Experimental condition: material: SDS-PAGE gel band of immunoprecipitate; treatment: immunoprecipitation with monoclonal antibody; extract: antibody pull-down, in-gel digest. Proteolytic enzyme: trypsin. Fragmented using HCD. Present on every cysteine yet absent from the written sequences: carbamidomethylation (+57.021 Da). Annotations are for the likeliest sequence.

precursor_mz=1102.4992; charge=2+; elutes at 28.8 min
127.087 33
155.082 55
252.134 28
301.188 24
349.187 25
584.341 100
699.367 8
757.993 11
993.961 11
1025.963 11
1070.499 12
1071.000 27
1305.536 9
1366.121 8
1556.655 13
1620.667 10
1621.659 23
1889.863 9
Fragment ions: a2+ 127.087 | b2+ 155.082 | b3+ 252.134 | y3+ 301.188 | b4+ 349.187 | y6+ 584.341 | y7+ 699.367 | p-CH4SO++ 1070.499 | p-CH4SO++ iso1 1071.000 | b15-CH4SO+ 1556.655 | b15+ 1620.667
Peptide: GPPPPPGDENREM[Oxidation]DDPSVGPK (confidence 0.90)
Modifications: oxidation on M13; Mass error: -0.6 ppm; Backbone bonds with an ion: 6 of 20; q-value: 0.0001; Protein match: Splicing factor 3B subunit 2 (SF3B2, Q13435); Position in protein: 248-268; Precursor neutral mass: 2202.984 Da; Residues the ladder does not order: G1-P2, P5-D14, P16-V18, G19-K21